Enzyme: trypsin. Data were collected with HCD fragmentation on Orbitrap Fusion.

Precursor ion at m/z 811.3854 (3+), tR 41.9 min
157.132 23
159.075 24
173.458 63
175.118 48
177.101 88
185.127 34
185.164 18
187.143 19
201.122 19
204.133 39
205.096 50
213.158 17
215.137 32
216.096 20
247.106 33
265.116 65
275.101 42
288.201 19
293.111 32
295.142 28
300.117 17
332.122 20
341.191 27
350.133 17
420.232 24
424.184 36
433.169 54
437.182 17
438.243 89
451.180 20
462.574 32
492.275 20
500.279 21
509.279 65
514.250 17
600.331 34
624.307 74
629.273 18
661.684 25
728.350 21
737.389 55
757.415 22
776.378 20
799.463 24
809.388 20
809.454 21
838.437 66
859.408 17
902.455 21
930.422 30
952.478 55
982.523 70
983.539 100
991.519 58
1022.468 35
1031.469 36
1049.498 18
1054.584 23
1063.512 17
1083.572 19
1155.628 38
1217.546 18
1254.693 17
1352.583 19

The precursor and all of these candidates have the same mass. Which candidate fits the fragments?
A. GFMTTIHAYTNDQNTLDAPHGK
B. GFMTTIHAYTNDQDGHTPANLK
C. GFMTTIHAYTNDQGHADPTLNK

Answer: A, GFMTTIHAYTNDQNTLDAPHGK. b and y ions matched: 13 for A, 6 for B and 6 for C.

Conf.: confident, 99%
Assignments: 204.133 y2 +GK, 341.191 y3 +H, 438.243 y4 +P, 509.279 y5 +A, 624.307 y6 +D, 737.389 y7 +L, 838.437 y8 +T, 952.478 y9 +N, 205.096 b2 +GF, 437.182 b4 +MT, 859.408 b8, 1022.468 b9 +Y, 1352.583 b12 +TND, 420.232 y4-H2O, 1063.512 y10-NH3, 177.101 a2